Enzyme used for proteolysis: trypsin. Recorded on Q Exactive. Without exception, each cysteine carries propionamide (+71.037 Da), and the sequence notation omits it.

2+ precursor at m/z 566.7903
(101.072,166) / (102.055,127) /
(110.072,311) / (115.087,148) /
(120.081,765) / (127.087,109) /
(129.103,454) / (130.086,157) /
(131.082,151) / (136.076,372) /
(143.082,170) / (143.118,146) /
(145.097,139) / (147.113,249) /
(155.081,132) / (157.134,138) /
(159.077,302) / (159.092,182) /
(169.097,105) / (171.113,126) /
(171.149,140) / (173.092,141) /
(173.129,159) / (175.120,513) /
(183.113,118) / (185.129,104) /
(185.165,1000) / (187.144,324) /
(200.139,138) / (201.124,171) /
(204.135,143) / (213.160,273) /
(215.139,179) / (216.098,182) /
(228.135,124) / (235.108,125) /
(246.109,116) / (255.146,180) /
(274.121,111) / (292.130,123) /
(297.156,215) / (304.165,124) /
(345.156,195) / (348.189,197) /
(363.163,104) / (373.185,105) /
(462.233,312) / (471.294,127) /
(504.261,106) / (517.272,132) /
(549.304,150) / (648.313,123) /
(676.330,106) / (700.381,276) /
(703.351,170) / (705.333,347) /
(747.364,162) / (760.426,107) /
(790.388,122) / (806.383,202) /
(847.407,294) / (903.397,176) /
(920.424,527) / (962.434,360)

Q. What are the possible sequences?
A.
#1 LVNTGWNGSGK	almost certain

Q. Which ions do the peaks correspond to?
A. 129.103: y(1)-H2O, 130.086: y(1)-NH3, 147.113: y(1), 159.092: imm. W, 185.165: a(2), 204.135: y(2), 213.160: b(2), 345.156: internal-TGW, 348.189: y(4), 462.233: y(5), 648.313: y(6), 705.333: y(7), 806.383: y(8), 903.397: y(9)-NH3, 920.424: y(9)

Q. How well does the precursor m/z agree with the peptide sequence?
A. The error is -1.1 ppm, given a calculated m/z of 566.7909.